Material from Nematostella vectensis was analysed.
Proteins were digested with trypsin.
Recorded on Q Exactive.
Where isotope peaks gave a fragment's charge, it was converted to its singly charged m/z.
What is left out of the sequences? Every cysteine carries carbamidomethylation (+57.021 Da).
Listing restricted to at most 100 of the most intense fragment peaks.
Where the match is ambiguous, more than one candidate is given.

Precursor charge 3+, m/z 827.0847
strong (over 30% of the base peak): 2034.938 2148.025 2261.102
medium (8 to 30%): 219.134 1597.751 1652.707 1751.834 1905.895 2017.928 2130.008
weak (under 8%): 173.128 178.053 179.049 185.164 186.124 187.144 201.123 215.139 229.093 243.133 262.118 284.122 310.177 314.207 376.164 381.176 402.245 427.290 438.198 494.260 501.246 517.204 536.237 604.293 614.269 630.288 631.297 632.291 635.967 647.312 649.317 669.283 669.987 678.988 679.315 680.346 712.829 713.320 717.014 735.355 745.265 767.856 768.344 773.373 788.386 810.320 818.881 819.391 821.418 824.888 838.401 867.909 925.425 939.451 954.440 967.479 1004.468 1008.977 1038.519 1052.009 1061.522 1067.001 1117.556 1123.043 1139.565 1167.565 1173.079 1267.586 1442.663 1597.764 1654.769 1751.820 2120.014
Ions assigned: [(219.134, "y2 +TV"), (186.124, "b2 +GK"), (501.246, "b4 +WE"), (735.355, "b6 +PH"), (1597.751, "b14"), (1654.769, "b15 +G"), (1751.820, "b16 +P"), (1905.895, "b18 +PG"), (2034.938, "b19 +E"), (2148.025, "b20 +I"), (2261.102, "b21 +L"), (201.123, "y2-H2O"), (314.207, "y3-H2O"), (427.290, "y4-H2O"), (818.881, "b15-H2O++"), (867.909, "b16-NH3++"), (2017.928, "b19-NH3"), (1008.977, "b19-H2O++"), (2130.008, "b20-H2O"), (1173.079, "b22-NH3++"), (187.144, "int LT-CO"), (215.139, "int LT"), (243.133, "int LE"), (284.122, "int EGP"), (381.176, "int EGPP"), (494.260, "int PPGEI")]
Peptide call: GKWEPHTGHHTSLEGPPGEILTV
P(correct): 99%
Next best: nothing close
Modified residues: none
Mass error: +1.2 ppm
Intensity explained: 67%
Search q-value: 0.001
Precursor neutral mass: 2478.232 Da